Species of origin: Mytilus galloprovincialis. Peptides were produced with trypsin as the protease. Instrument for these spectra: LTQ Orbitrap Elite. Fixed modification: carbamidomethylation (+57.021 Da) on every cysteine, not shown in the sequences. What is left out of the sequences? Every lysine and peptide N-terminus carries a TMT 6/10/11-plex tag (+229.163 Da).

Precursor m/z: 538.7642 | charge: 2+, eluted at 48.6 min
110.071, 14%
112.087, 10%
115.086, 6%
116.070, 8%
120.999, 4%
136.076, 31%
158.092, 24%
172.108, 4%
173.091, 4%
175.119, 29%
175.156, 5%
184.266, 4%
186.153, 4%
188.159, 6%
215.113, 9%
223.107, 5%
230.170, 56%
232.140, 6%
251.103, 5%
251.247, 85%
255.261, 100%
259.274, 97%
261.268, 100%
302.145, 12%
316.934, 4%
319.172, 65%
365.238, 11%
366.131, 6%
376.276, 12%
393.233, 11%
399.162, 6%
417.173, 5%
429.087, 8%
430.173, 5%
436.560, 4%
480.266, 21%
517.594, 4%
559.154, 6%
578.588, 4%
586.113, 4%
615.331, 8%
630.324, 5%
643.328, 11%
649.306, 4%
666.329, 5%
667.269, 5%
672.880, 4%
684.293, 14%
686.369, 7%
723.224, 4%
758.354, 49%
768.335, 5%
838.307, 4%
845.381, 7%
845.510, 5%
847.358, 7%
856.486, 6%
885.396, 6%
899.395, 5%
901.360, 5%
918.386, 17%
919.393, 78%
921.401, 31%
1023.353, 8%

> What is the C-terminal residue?
R (arginine).

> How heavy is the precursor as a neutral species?
Neutral mass = 2 × (m/z − 1.00728) = 1075.514 Da.

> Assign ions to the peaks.
175.119 y1 +R; 232.140 y2 +G; 319.172 y3 +S; 684.293 y6 +SYD; 393.233 b1 +Y; 480.266 b2 +S; 643.328 b3 +Y; 758.354 b4 +D; 845.381 b5 +S; 158.092 y1-NH3; 215.113 y2-NH3; 302.145 y3-NH3; 417.173 y4-NH3; 667.269 y6-NH3; 365.238 a1; 615.331 a3; 366.131 int. SYD; 112.087 immonium R-NH3; 136.076 immonium Y; 230.170 tag ion

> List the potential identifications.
{"YSYDSGR": 0.99}